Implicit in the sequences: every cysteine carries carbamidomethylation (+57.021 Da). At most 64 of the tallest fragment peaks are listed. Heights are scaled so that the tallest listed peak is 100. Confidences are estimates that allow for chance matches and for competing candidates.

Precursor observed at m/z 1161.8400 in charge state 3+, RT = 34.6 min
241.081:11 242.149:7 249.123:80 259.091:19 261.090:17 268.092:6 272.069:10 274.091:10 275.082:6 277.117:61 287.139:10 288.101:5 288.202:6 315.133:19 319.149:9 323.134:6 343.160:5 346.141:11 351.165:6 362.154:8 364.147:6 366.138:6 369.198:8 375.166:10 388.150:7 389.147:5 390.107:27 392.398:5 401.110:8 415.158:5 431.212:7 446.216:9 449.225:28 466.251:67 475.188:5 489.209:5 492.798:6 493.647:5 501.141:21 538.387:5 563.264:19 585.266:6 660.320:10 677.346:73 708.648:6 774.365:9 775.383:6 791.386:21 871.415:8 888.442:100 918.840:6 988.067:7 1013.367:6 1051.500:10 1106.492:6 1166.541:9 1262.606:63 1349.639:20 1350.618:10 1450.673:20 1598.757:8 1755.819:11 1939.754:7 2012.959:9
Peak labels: 888.442 y8, 249.123 a2, 677.346 y6, 466.251 y4, 1262.606 y11, 277.117 b2, 449.225 y4-NH3, 390.107 int(CGGD), 791.386 y7, 1349.639 y12, 1450.673 y13, 563.264 y5-NH3, 259.091 int(EE), 261.090 int(ME), 346.141 b3-H2O, 1755.819 y16, 241.081 int(EE-H2O), 660.320 y6-NH3, 375.166 int(PNY), 1051.500 y9, 774.365 y7-NH3, 2012.959 y19, 446.216 int(PNPH), 871.415 y8-NH3, 369.198 y3, 242.149 int(LQ), 364.147 b3, 275.082 int(CGG), 343.160 int(GGDL), 489.209 int(NYPN)
Candidates, best first:
1) FESSMEECGGDLQGSIGTFTSPNYPNPNPHGR picked at isotope +1 [90%]
Chemical formula: C147H216N42O53S2
Theoretical neutral mass: 3481.4939 Da
Share of listed intensity explained: 74%
Protein: Cubilin (CUBN, O60494)
Position in protein: 2445-2476
Species: Homo sapiens
Neutral mass: 3482.498 Da (M+1 peak)
Order taken from the database: F1-E2, S4-Q13, G14-I16, G17-F19, P22-N23, P27-N28, H30-R32

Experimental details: The sample originates from Homo sapiens. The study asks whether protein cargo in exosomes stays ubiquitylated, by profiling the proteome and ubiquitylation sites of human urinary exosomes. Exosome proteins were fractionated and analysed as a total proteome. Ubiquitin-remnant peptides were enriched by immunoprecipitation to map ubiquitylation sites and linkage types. Recorded for this sample: material: urinary exosomes. Digestion of the proteins employed trypsin. Tandem mass spectra were obtained by HCD.